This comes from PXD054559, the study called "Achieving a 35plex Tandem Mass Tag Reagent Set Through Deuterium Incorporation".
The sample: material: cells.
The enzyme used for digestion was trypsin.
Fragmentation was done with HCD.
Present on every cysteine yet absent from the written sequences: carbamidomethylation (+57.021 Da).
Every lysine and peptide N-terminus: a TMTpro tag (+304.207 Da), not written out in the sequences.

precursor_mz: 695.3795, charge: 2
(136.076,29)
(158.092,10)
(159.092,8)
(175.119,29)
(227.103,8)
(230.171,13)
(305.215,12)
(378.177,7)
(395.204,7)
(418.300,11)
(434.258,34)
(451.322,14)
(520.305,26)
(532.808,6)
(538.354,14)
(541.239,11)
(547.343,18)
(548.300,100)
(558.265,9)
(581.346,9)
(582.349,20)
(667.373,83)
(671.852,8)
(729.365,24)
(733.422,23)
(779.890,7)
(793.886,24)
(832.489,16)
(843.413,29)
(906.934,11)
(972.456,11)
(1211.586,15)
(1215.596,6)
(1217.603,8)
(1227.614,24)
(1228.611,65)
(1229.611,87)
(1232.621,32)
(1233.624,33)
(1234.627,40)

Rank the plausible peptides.
  LEWVYGYR [secure]

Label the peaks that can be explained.
136.076 imm Y, 158.092 y1-NH3+, 159.092 imm W, 175.119 y1+, 305.215 intact tag, 378.177 y3-NH3+, 395.204 y3+, 418.300 b1+, 541.239 y4-NH3+, 547.343 b2+, 558.265 y4+, 733.422 b3+, 832.489 b4+, 843.413 y6+, 972.456 y7+

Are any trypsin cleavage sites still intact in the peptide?
There are none.

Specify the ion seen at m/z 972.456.
Ion y7+ is the peak at m/z 972.456: the last 7 residues (EWVYGYR), charge 1+.

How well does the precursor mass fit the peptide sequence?
We calculate m/z 695.3779, so the error is +2.2 ppm.